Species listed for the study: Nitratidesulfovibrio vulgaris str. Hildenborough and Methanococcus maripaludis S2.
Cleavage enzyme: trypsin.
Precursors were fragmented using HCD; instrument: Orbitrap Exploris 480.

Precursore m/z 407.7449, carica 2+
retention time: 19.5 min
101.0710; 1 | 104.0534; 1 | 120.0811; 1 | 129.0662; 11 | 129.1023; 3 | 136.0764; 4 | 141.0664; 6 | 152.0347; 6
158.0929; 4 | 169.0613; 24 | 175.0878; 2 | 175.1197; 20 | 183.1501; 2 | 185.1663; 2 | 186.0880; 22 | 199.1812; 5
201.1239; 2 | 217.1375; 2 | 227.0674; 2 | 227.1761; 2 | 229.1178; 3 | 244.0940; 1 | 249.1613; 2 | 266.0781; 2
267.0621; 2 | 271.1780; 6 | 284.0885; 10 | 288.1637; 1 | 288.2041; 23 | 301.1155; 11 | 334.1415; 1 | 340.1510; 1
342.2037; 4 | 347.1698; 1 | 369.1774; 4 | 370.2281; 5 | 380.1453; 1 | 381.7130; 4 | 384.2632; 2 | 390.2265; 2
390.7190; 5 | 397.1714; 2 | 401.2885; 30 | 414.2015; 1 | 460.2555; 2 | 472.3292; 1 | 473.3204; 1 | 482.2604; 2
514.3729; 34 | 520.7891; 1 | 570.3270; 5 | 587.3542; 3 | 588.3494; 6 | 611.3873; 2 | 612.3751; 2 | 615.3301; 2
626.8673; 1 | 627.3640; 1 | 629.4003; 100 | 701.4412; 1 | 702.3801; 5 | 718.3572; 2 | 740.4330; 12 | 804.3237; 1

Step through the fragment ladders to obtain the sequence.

The neutral mass of the precursor (m/z 407.7449, 2+) is 813.475 Da.

Reading the y ions from the C-terminus, with water plus a proton (19.018) as the start:
y1 175.1197: +156.1019 = R
y2 288.2041: +113.0844 = L/I
y3 401.2885: +113.0844 = L/I
y4 514.3729: +113.0844 = L/I
y5 629.4003: +115.0274 = D
From the last y ion to the intact peptide (MH+): 185.08 = a gap that fits A + N, or G + Q (order open)

b ladder from the N-terminus, baseline proton = 1.007:
b2 186.0880: +185.0807 = a gap that fits A + N, or G + Q (order open)
b3 301.1155: +115.0275 = D
b4 414.2015: +113.0860 = L/I
From the last b ion to the whole peptide (MH+ - H2O): 382.27 = residues not identified by this step

Sequence with mass gaps: <gap 185.0807>DLLLR. Each L may be isoleucine.

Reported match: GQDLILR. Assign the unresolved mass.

GQ accounts for the 185.0807 gap (calc. 185.080).
The whole peptide comes to 813.471 Da, against 813.475 measured.

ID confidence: 99%
Matched peaks: Imm-Q = 101.07 | a2 = 158.09 | b2-17 = 169.06 | y1 = 175.12 | b2 = 186.09 | internal LI-28 = 199.18 | internal DL-28 = 201.12 | internal LI = 227.18 | internal DL = 229.12 | internal QD = 244.09 | y2-17 = 271.18 | b3-17 = 284.09 | y2 = 288.20 | b3 = 301.12 | internal DLI = 342.20 | y6-18^2 = 370.23 | y3-17 = 384.26 | b4-17 = 397.17 | y3 = 401.29 | b4 = 414.20 | y4 = 514.37 | y5-18 = 611.39 | y5-17 = 612.38 | y5 = 629.40 | y6-17 = 740.43